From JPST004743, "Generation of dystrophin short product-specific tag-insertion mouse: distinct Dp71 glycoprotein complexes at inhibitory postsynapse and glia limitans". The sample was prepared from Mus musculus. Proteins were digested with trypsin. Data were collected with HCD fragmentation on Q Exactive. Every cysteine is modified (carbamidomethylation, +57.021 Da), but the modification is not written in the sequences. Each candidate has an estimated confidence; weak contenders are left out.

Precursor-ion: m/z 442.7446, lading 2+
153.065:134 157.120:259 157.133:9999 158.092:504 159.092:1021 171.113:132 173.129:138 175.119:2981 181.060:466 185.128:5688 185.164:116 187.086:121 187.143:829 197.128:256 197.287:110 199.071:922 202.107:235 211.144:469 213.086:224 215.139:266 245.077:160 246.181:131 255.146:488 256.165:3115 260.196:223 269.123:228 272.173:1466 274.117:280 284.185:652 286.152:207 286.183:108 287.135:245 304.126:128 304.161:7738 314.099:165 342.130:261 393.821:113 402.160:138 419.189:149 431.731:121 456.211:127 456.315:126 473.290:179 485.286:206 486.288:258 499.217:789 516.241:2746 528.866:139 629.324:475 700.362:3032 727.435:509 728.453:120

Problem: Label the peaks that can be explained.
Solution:
- y1+ +R, 175.119
- y2+ +E, 304.161
- y3+ +D, 419.189
- y4+ +P, 516.241
- y5+ +I, 629.324
- y6+ +A, 700.362
- b2+ +AI, 185.128
- b3+ +A, 256.165
- y1-NH3+, 158.092
- y2-H2O+, 286.152
- y2-NH3+, 287.135
- y3-NH3+, 402.160
- y4-NH3+, 499.217
- a2+, 157.133
- int IP, 211.144
- int PD, 213.086
- int DE, 245.077
- int PDE, 342.130

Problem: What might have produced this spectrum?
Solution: AIAIPDER
Confidence: 99%

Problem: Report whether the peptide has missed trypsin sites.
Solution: None were missed.

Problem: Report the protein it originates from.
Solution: MAP/microtubule affinity-regulating kinase 3 (Mark3, A0A1Y7VNZ6), residues 581 to 588.

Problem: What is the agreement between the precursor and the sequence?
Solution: Calc. m/z 442.7454, error -1.9 ppm.

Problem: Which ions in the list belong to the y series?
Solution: y1, y2, y3, y4, y5 and y6.